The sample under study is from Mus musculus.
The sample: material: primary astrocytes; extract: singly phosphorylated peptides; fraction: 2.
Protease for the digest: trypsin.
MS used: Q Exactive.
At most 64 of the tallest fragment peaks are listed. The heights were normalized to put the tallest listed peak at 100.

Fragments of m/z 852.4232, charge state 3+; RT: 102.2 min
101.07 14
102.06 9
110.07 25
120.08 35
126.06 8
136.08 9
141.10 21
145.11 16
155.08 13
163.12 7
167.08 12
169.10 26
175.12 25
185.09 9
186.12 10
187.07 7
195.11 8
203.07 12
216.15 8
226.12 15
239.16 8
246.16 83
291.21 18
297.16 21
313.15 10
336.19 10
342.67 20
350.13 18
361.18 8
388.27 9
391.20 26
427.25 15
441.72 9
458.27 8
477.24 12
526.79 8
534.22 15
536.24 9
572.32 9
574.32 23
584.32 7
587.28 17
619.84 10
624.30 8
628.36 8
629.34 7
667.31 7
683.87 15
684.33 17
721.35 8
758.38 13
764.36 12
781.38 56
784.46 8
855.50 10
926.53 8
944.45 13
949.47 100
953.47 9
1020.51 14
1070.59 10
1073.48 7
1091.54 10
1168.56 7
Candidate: (+144.10)-RGS(+79.97)FPLAASGPAQAAPAPPPEDAR
ID confidence: 99%
Mods: an iTRAQ 4-plex tag on the N-terminus and phosphorylation on S3
Elemental formula: C106[13C]3H172N32[15N]O36P
Mass error: +1.0 ppm
Bonds covered: 12 of 23
Source protein: Polyisoprenoid diphosphate/phosphate phosphohydrolase PLPP6 (Plpp6, Q9D4F2)
Taxon: Mus musculus
Measured neutral mass: 2554.248 Da
Order not shown by the fragments: R1-L6, A8-G10, P11-Q13, P16-A17, P20-E21
Matched peaks: y1 = 175.12 | y2 = 246.16 | y3 = 361.18 | y5 = 587.28 | y6 = 684.33 | y6^2 = 342.67 | y7 = 781.38 | y7^2 = 391.20 | y9 = 949.47 | y10 = 1020.51 | y11 = 1091.54 | b6^2 = 441.72 | b7 = 953.47 | b7^2 = 477.24 | b10 = 1168.56 | y6-NH3 = 667.31 | y7-NH3 = 764.36 | b3-H3PO4 = 427.25 | b4-H3PO4 = 574.32 | b5-H3PO4^2 = 336.19 | b6-H3PO4 = 784.46 | b7-H3PO4 = 855.50 | b8-H3PO4 = 926.53 | b10-H3PO4 = 1070.59 | b11-H3PO4^2 = 584.32 | b12-H3PO4^2 = 619.84 | b13-H3PO4^2 = 683.87 | int PA-CO = 141.10 | int GP = 155.08 | int PA = 169.10 | int DA = 187.07 | int PP = 195.11 | int GPA = 226.12 | int PAQ = 297.16 | int ASGP = 313.15 | int PPPED = 536.24 | Q immonium = 101.07 | E immonium = 102.06 | F immonium = 120.08 | intact tag = 145.11